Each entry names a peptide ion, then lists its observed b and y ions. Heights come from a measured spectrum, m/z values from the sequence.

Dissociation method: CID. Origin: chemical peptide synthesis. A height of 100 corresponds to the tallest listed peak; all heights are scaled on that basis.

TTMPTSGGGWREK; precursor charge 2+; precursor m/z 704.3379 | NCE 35
203.103 1 b2
276.155 1 y2
334.143 1 b3
395.204 1 y7^2
431.196 1 b4
432.257 3 y3
438.720 3 y8^2
489.244 4 y9^2
532.244 1 b5
537.770 100 y10^2
603.290 57 y11^2
618.336 2 y4
619.276 2 b6
631.285 2 b12^2
653.814 7 y12^2
675.357 4 y5
676.297 3 b7
732.379 6 y6
733.319 2 b8
789.400 12 y7
790.340 4 b9
876.432 11 y8
976.419 1 b10
977.480 6 y9
1074.533 48 y10
1132.520 2 b11
1205.573 5 y11
1261.563 4 b12

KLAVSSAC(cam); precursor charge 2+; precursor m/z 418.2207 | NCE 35
179.048 82 y1
206.650 1 b4^2
242.186 8 b2
250.086 34 y2
250.166 34 b5^2
313.223 13 b3
329.200 2 b7^2
337.118 15 y3
412.292 66 b4
424.150 17 y4
499.324 21 b5
523.218 18 y5
586.356 15 b6
594.255 9 y6
657.393 100 b7
707.339 1 y7

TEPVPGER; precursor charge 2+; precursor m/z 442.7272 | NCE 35
175.119 1 y1
229.622 1 y4^2
231.098 43 b2
279.156 1 y5^2
304.162 1 y2
327.682 86 y6^2
328.150 13 b3
361.183 1 y3
392.203 1 y7^2
427.219 5 b4
458.236 15 y4
524.271 1 b5
557.304 1 y5
654.357 100 y6
710.336 1 b7

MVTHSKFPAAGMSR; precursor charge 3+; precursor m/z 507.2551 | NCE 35
175.119 7 y1
197.099 2 y3^2
231.116 14 b2
235.115 2 b4^2
261.129 5 y5^2
262.151 4 y2
278.631 2 b5^2
296.647 1 y6^2
332.164 10 b3
342.679 6 b6^2
345.174 100 y7^2
393.191 10 y3
416.213 27 b7^2
418.708 25 y8^2
450.213 80 y4
464.739 16 b8^2
469.223 17 b4
521.250 72 y5
526.271 15 y10^2
535.776 30 b10^2
556.255 9 b5
564.287 3 b11^2
592.287 40 y6
594.801 51 y11^2
629.807 11 b12^2
645.325 98 y12^2
673.323 12 b13^2
684.350 32 b6
689.340 53 y7
694.859 9 y13^2
831.418 24 b7
836.408 10 y8
928.471 1 b8
964.503 3 y9
999.508 1 b9
1051.535 2 y10

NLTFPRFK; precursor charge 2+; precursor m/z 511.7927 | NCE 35
147.113 1 y1
228.134 25 b2
274.171 1 y4^2
294.181 3 y2
329.182 12 b3
347.705 2 y5^2
365.206 1 b6^2
398.229 23 y6^2
438.740 2 b7^2
450.282 5 y3
454.771 15 y7^2
476.250 2 b4
547.335 55 y4
573.303 1 b5
694.404 57 y5
729.404 3 b6
795.451 100 y6
876.473 3 b7
908.535 1 y7

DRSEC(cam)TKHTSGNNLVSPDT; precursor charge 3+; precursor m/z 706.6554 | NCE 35
235.092 1 y2
272.135 1 b2
332.145 17 y3
375.148 1 b6^2
419.177 19 y4
488.210 1 b4
507.725 1 b8^2
518.246 1 y5
558.249 1 b9^2
601.765 1 b10^2
621.291 1 y12^2
631.330 1 y6
687.297 1 b12^2
735.863 1 y14^2
744.318 2 b13^2
745.373 2 y7
749.288 1 b6
800.860 13 b14^2
815.878 1 y15^2
850.394 100 b15^2
859.416 1 y8
877.383 2 b7
880.399 1 y16^2
893.910 100 b16^2
916.437 1 y9
942.437 1 b17^2
999.950 3 b18^2
1003.469 1 y10
1014.442 1 b8
1104.517 1 y11
1115.490 1 b9
1202.522 1 b10
1241.576 1 y12

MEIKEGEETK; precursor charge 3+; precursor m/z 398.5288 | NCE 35
147.113 1 y1
189.105 1 y3^2
248.160 17 y2
251.638 1 b4^2
253.626 1 y4^2
261.090 25 b2
282.137 1 y5^2
316.160 1 b5^2
344.670 1 b6^2
346.659 1 y6^2
374.174 3 b3
377.203 5 y3
409.192 1 b7^2
410.706 10 y7^2
467.248 100 y8^2
473.713 8 b8^2
502.269 1 b4
506.246 1 y4
524.237 2 b9^2
531.769 79 y9^2
563.267 4 y5
631.312 1 b5
688.333 1 b6
692.310 8 y6
817.376 1 b7
820.405 1 y7
946.419 1 b8